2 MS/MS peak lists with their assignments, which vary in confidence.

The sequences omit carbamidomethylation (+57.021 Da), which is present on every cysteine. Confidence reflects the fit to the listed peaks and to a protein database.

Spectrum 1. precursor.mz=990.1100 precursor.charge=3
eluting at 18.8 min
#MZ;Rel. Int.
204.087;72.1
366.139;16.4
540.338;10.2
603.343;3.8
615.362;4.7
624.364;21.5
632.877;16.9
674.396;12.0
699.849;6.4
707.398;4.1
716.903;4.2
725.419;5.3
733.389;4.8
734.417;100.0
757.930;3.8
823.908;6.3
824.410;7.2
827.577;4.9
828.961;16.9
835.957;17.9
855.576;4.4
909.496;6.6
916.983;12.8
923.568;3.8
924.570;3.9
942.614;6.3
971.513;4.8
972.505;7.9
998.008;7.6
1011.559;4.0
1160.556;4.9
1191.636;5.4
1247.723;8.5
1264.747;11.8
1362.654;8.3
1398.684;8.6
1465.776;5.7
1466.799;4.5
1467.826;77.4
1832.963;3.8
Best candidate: AN(+1702.58)HSGAVVLLKR picked at isotope +1 (probable, 90%)
Modifications: an N-glycan of composition HexNAc2Hex8 on N2
Theoretical neutral mass: 2966.3225 Da
Cleavages seen: 3 of 11
Source protein: Integrin alpha-6 (ITGA6, P23229)
Stretches of unproven order: A1-N2, G5-R12
Matched peaks: ox HexNAc = 204.087; ox HexHexNAc = 366.139; y10²⁺ = 540.338; Y0²⁺ = 632.877; Y1²⁺ = 734.417; Y2²⁺ = 835.957; y8 = 855.576; Y3²⁺ = 916.983; y9 = 942.614; Y4²⁺ = 998.008; Y0 = 1264.747; Y1 = 1467.826; Y3 = 1832.963

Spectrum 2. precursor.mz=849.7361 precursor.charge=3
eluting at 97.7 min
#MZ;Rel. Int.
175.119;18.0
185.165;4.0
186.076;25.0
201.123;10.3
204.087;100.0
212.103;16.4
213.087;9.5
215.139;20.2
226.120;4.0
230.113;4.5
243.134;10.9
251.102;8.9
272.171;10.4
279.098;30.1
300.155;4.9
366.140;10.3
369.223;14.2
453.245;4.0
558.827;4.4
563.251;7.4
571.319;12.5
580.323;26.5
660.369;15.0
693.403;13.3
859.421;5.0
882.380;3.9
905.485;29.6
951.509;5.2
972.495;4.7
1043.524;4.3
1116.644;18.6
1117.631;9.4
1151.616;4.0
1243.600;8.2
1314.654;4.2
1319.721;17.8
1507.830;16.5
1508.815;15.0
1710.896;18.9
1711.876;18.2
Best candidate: no confident match

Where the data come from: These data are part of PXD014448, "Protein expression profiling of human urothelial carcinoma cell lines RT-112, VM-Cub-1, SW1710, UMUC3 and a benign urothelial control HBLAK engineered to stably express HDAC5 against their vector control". The analysed material came from Homo sapiens. Proteolysis: trypsin. These are HCD spectra acquired on Q Exactive.